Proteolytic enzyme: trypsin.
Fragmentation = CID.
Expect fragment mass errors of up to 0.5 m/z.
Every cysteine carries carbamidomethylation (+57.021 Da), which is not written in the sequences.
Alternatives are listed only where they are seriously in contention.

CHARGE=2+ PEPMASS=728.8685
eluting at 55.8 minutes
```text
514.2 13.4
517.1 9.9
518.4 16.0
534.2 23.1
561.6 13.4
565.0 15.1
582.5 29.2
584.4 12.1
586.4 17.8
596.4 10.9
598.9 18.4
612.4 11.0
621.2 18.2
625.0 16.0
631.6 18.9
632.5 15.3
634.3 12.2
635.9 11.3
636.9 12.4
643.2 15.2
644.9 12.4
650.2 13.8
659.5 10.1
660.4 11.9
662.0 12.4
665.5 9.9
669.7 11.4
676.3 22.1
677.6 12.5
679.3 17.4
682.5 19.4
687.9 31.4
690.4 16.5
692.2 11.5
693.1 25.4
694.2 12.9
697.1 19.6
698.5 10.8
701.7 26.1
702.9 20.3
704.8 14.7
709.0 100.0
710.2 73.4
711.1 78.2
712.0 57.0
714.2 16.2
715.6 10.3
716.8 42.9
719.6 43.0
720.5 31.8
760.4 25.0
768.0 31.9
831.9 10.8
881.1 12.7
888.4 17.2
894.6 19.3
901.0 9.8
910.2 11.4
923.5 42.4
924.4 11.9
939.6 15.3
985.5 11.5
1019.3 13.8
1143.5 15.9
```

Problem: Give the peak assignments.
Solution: y4 at 518.4 | y6 +EI at 760.4 | y7 +Y at 923.5 | y9 +GY at 1143.5 | b5 at 534.2 | b6-H2O at 679.3 | parent-H2O(2+) at 719.6 | y7 M+1 at 924.4

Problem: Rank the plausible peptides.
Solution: LAEGYYEIETIR [very high]

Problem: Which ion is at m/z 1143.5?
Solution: That peak, m/z 1143.5, is y9: the last 9 residues (GYYEIETIR), charge 1+.